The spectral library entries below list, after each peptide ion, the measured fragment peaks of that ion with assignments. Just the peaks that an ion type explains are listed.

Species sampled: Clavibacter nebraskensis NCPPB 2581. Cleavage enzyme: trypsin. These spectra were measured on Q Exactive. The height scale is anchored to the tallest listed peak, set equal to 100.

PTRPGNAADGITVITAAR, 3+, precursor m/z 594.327
347.685	3	b7^2+
355.210	3	b3
418.240	15	y4
440.719	4	b9^2+
469.230	19	b10^2+
531.326	47	y5
567.790	10	b12-NH3^2+
623.328	4	b6
630.395	28	y6
694.357	8	b7
731.442	100	y7
880.433	12	b9
901.556	11	y9
937.448	94	b10
1016.566	21	y10
1050.537	11	b11
1134.567	14	b12-NH3
Conf.: secure